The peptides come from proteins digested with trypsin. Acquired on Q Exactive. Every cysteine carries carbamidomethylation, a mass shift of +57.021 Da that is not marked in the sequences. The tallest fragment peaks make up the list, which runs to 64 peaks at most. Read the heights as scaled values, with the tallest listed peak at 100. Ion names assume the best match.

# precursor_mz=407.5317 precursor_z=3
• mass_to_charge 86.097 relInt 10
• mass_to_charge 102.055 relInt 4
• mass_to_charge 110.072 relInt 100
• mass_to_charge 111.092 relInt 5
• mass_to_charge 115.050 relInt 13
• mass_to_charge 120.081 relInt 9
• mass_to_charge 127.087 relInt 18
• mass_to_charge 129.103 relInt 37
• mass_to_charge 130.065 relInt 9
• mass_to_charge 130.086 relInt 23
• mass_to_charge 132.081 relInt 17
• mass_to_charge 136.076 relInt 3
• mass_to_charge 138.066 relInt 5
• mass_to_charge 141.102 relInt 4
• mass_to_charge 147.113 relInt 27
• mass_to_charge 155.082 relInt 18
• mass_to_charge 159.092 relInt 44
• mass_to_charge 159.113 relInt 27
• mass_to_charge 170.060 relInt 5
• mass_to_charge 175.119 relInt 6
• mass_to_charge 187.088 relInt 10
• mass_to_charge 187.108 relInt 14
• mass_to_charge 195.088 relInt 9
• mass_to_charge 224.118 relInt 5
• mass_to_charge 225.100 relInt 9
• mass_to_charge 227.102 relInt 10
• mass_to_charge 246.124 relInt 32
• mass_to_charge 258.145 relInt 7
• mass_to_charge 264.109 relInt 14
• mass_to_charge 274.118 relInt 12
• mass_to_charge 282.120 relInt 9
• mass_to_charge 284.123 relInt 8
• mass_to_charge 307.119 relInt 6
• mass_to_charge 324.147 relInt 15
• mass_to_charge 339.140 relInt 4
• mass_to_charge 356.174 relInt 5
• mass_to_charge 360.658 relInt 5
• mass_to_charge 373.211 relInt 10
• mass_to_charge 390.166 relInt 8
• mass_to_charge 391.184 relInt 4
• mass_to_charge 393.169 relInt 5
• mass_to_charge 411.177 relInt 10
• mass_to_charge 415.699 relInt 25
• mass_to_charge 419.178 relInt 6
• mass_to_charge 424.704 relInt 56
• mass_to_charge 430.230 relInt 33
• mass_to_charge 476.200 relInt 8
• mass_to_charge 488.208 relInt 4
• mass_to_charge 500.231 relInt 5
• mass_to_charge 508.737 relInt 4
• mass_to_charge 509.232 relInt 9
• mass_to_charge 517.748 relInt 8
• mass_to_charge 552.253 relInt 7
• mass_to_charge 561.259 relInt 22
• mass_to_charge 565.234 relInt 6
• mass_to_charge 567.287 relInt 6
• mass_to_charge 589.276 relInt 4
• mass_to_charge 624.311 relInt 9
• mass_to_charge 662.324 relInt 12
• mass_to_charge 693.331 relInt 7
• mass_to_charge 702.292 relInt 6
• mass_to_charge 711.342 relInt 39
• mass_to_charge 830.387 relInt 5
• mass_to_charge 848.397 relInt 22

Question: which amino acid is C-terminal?
K (lysine).

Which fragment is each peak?
102.06 imm. E | 110.07 imm. H | 127.09 int GP-CO | 129.10 y1-H2O | 130.09 y1-NH3 | 147.11 y1 | 155.08 int GP | 159.09 imm. W | 159.11 a2 | 187.11 b2 | 195.09 int GH | 225.10 int HS | 227.10 int PE | 246.12 int SW-CO | 258.15 y2-H2O | 264.11 int HSG-H2O | 274.12 int SW | 282.12 int HSG | 284.12 int GPE | 324.15 int WH | 339.14 int SGHG | 356.17 y7^2 | 373.21 y3 | 393.17 int SWH-H2O | 411.18 int SWH | 415.70 y8-H2O^2 | 419.18 int HSGH | 424.70 y8^2 | 430.23 y4 | 508.74 y9-H2O^2 | 509.23 y9-NH3^2 | 517.75 y9^2 | 552.25 y10-H2O^2 | 561.26 y10^2 | 567.29 y5 | 624.31 y6 | 693.33 y7-H2O | 711.34 y7 | 830.39 y8-H2O | 848.40 y8

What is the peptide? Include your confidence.
1. VSWHSGHGPEK (0.99)

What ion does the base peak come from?
The m/z 110.072 peak is imm. H, meaning the immonium ion of histidine.

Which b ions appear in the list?
b2.